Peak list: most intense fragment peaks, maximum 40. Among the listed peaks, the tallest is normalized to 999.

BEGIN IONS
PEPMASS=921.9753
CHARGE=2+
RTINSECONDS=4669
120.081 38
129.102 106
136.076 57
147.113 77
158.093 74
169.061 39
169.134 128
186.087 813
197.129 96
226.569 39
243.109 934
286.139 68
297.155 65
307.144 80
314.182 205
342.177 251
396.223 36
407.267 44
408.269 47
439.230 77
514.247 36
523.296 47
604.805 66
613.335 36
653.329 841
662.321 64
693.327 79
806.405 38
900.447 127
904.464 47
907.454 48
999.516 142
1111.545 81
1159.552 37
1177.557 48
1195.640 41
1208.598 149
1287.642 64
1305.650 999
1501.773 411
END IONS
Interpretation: NAGVPVPPGFTISAEVC(cam)K [99%]
Mods: carbamidomethylation on C17 | Chemical formula: C82H131N21O25S | Calculated mass: 1841.9346 Da | Bond coverage: 12 of 17 | From protein: Pyruvate, phosphate dikinase (Ferpe_0884, H9UBV4)
Peak annotations: 120.081 [immonium F], 129.102 [y1-H2O], 147.113 [y1], 158.093 [a2], 169.061 [b2-NH3], 169.134 [int(VP-CO)], 186.087 [b2], 197.129 [int(VP)], 243.109 [b3], 307.144 [y2], 314.182 [a4], 342.177 [b4], 439.230 [b5], 604.805 [y11++], 613.335 [int(PPGFTI)], 653.329 [y12++], 693.327 [y6], 806.405 [y7], 907.454 [y8], 1111.545 [y10], 1208.598 [y11], 1287.642 [y12-H2O], 1305.650 [y12], 1501.773 [y14]

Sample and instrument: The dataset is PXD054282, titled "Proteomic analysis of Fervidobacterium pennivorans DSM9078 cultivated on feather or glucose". Species of origin: Fervidobacterium pennivorans DSM 9078. Experimental condition: strain: DSM 9078; genome: CP003260. The proteins had been digested by trypsin. Tandem mass spectra were obtained on Orbitrap Exploris 480.